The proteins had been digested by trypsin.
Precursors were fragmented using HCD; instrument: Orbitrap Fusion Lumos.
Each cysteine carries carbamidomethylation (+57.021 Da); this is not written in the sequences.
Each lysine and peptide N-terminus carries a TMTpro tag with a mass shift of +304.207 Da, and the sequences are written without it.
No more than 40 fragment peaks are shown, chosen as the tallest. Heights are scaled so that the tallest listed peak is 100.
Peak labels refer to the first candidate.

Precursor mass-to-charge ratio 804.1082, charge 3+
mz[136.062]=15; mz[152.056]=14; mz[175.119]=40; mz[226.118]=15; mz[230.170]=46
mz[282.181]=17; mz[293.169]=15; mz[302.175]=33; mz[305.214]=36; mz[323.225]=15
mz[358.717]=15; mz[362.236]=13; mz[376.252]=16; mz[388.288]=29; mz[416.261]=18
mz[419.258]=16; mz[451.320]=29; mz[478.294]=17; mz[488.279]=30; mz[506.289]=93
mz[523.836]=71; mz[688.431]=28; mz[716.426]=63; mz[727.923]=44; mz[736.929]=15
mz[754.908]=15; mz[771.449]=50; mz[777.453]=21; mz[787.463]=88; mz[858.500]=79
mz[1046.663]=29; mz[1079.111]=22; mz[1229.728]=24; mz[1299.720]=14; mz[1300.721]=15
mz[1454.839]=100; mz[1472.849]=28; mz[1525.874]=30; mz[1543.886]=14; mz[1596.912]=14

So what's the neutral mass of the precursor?
Neutral mass = 3 × (m/z − 1.00728) = 2409.303 Da.

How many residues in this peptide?
It contains 18 residues.

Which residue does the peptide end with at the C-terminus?
Arginine (R)

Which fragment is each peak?
175.119 y1 +R | 416.261 y3 +LQ | 1046.663 y6 +PTK | 523.836 y6++ | 362.236 b1 +G | 419.258 b2 +G | 506.289 b3 +S | 716.426 b5 +PL | 787.463 b6 +A | 858.500 b7 +A | 1229.728 y9-H3PO4 | 1454.839 y11-H3PO4 | 727.923 y11-H3PO4++ | 1525.874 y12-H3PO4 | 1596.912 y13-H3PO4 | 488.279 b3-H2O | 478.294 a3 | 688.431 a5 | 771.449 prec-H3PO4+++ | 226.118 PQ internal | 282.181 PLA internal | 305.214 whole tag

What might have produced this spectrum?
GGSPLAAPQGGS(+79.97)PTKLQR [0.99]

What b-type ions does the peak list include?
b1, b2, b3, b5, b6 and b7.

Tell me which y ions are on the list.
y1, y3 and y6.

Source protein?
Catenin delta-2 (CTNND2, Q9UQB3), residues 265 to 282.

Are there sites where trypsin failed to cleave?
Total missed: 1 (after K15).